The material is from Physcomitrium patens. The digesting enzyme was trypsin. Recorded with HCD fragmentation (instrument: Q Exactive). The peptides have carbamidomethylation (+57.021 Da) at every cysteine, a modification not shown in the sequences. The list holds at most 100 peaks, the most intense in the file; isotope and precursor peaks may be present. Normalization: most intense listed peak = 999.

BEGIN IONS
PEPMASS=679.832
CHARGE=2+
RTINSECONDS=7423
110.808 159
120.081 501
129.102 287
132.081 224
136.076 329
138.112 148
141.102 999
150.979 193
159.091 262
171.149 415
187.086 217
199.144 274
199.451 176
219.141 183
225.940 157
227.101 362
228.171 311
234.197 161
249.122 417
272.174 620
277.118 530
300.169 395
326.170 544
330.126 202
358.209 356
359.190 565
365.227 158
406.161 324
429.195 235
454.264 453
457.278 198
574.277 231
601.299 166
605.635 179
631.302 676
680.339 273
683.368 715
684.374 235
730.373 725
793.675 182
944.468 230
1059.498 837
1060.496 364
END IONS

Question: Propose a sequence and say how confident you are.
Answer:
1. LWDDVVGGSAPDK, 99%

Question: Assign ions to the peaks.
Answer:
y3 359.190
y6 574.277
y7 631.302
y8 730.373
y10 944.468
y11 1059.498
b2 300.169
y1-H2O 129.102
a2 272.174
int DDV 330.126
int DDVV 429.195
immonium W 159.091
y11 M+1 1060.496

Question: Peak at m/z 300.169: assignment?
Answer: m/z 300.169 is due to b2, that is, the first 2 residues (LW), charge 1+.

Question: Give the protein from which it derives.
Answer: Uncharacterized protein (LOC112292757, A0A2K1JC63), residues 8 to 20.